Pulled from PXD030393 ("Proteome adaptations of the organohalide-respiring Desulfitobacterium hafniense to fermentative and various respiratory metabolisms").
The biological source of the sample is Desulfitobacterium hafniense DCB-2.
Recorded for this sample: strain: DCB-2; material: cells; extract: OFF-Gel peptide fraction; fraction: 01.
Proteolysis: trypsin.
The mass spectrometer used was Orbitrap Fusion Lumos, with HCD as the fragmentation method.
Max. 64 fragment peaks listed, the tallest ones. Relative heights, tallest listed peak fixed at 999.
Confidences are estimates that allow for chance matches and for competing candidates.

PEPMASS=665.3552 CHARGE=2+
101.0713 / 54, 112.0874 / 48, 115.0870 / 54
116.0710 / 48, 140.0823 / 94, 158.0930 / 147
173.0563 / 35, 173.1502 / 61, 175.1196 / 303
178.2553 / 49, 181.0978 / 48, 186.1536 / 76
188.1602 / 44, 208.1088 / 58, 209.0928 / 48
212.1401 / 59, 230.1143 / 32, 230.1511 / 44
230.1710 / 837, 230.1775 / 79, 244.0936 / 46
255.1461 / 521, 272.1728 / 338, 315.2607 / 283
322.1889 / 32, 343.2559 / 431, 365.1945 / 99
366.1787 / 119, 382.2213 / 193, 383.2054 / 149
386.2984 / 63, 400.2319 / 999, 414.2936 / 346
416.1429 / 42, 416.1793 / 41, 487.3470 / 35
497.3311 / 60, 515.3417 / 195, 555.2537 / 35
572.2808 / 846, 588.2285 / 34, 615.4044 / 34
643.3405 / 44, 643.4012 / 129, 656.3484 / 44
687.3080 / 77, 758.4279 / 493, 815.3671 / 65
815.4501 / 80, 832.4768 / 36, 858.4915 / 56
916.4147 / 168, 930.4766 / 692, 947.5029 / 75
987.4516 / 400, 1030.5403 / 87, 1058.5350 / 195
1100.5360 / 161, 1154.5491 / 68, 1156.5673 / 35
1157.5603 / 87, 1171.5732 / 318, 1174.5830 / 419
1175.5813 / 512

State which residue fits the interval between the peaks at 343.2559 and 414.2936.
That is a gap of 71.0377, so it matches alanine (A) (residue mass 71.0371).

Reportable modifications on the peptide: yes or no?
Yep: a TMT 6/10/11-plex tag on the N-terminus.

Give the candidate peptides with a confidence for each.
- (tmt)-LATQDGDQPR - 99%

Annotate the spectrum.
400.2319 (y3); 572.2808 (y5); 230.1710 (whole tag); 930.4766 (b7); 255.1461 (y2-NH3); 758.4279 (b5); 343.2559 (b1); 987.4516 (y9); 414.2936 (b2); 272.1728 (y2); 175.1196 (y1); 315.2607 (a1); 515.3417 (b3); 1058.5350 (b8); 382.2213 (y3-H2O); 916.4147 (y8); 383.2054 (y3-NH3); 158.0930 (y1-NH3); 643.4012 (b4); 1030.5403 (a8); 815.4501 (b6); 687.3080 (y6); 815.3671 (y7); 386.2984 (a2); 497.3311 (b3-H2O); 101.0713 (immonium Q); 112.0874 (immonium R-NH3); 244.0936 (int(QD)); 656.3484 (precursor-H2O^2+); 416.1429 (int(QDGD)); 416.1793 (int(ATQD)); 555.2537 (y5-NH3); 487.3470 (a3); 173.0563 (int(DG)); 615.4044 (a4); 230.1143 (int(TQ))

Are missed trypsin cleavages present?
Count: 0.